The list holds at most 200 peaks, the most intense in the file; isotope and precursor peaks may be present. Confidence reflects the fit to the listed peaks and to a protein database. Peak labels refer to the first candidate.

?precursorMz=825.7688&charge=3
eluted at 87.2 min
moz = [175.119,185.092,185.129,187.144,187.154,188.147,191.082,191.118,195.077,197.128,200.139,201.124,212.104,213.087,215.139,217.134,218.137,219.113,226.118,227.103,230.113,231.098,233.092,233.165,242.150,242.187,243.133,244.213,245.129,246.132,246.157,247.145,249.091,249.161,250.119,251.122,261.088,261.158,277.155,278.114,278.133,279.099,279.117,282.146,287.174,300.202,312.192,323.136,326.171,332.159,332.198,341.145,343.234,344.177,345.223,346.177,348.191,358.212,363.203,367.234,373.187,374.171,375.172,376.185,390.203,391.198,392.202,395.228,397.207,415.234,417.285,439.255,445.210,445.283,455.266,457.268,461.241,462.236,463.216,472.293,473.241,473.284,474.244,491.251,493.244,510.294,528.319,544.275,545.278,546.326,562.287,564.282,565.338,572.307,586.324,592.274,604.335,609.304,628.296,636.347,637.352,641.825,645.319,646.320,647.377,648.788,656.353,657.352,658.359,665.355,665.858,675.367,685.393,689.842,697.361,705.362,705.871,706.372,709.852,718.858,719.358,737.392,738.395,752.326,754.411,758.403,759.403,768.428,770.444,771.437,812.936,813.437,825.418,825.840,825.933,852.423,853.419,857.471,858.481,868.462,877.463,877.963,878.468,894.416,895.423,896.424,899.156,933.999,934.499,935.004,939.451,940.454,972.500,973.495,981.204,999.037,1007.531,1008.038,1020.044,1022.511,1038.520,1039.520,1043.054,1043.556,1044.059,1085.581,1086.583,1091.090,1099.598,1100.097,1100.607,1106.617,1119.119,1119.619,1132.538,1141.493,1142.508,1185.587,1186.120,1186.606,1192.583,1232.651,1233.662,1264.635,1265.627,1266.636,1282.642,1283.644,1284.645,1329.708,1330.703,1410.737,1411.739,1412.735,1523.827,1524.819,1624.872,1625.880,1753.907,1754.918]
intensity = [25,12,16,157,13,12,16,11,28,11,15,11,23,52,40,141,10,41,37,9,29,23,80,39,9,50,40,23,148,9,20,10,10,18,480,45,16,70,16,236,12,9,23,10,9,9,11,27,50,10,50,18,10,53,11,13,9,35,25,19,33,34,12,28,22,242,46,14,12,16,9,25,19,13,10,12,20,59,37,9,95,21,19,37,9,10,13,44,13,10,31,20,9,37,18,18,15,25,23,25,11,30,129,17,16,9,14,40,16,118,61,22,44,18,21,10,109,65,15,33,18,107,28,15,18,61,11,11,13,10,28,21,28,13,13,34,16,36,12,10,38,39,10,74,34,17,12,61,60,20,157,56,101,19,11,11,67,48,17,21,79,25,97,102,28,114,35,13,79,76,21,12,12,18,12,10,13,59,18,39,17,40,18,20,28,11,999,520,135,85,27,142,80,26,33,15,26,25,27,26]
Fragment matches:
* 175.119 = y1
* 246.157 = y2
* 345.223 = y3
* 473.284 = y4
* 636.347 = y5
* 737.392 = y6
* 852.423 = y7
* 939.451 = y8
* 1038.520 = y9
* 1185.587 = y10
* 1282.642 = y11
* 641.825 = y11++
* 1410.737 = y12
* 705.871 = y12++
* 1523.827 = y13
* 1624.872 = y14
* 812.936 = y14++
* 1753.907 = y15
* 877.463 = y15++
* 933.999 = y16++
* 1007.531 = y17++
* 1043.054 = y18++
* 1099.598 = y19++
* 278.114 = b2
* 391.198 = b3
* 462.236 = b4
* 609.304 = b5
* 1264.635 = y11-H2O
* 1265.627 = y11-NH3
* 697.361 = y12-NH3++
* 868.462 = y15-H2O++
* 1091.090 = y19-NH3++
* 261.088 = b2-NH3
* 373.187 = b3-H2O
* 374.171 = b3-NH3
* 445.210 = b4-NH3
* 592.274 = b5-NH3
* 705.362 = b6-NH3
* 250.119 = a2
* 363.203 = a3
* 185.129 = internal LA
* 187.144 = internal TL-CO
* 191.118 = internal AF-CO
* 197.128 = internal TL-H2O
* 213.087 = internal ET-H2O
* 215.139 = internal TL
* 217.134 = internal PF-CO
* 219.113 = internal AF
* 231.098 = internal ET
* 233.165 = internal FI-CO
* 242.187 = internal LK
* 243.133 = internal IE
* 245.129 = internal PF
* 247.145 = internal FV
* 249.161 = internal YL-CO
* 261.158 = internal FI
* 277.155 = internal YL
* 332.198 = internal LAF
* 343.234 = internal TLK
* 348.191 = internal YLA
* 390.203 = internal FIE
* 445.283 = internal LAFI
* 457.268 = internal IETL
* 461.241 = internal AFIE
* 472.293 = internal KPFV
* 491.251 = internal FIET
* 188.147 = internal TL-CO isotope
* 218.137 = internal PF-CO isotope
* 246.132 = internal PF isotope
* 251.122 = a2 isotope
* 279.117 = b2 isotope
* 375.172 = b3-NH3 isotope
* 392.202 = b3 isotope
* 637.352 = y5 isotope
* 706.372 = y12++ isotope
* 738.395 = y6 isotope
* 813.437 = y14++ isotope
* 853.419 = y7 isotope
* 877.963 = y15++ isotope
* 878.468 = y15++ 2nd isotope
* 934.499 = y16++ isotope
* 935.004 = y16++ 2nd isotope
* 940.454 = y8 isotope
* 1008.038 = y17++ isotope
* 1039.520 = y9 isotope
* 1043.556 = y18++ isotope
* 1044.059 = y18++ 2nd isotope
* 1100.097 = y19++ isotope
* 1100.607 = y19++ 2nd isotope
* 1266.636 = y11-NH3 isotope
* 1283.644 = y11 isotope
* 1284.645 = y11 2nd isotope
* 1411.739 = y12 isotope
* 1412.735 = y12 2nd isotope
* 1524.819 = y13 isotope
* 1625.880 = y14 isotope
* 1754.918 = y15 isotope
Likeliest peptide: NYLAFIETLKPFVSDTYQVAR
Confidence: 99%
Chemical formula: C116H175N27O33
Share of listed intensity explained: 70%
From protein: Aminopeptidase (EHI_008380, C4M0L4)
Neutral mass: 2474.285 Da

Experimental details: The sample comes from Entamoeba histolytica HM-1:IMSS. Proteins were subjected to digestion with trypsin. MS used: Orbitrap Fusion Lumos.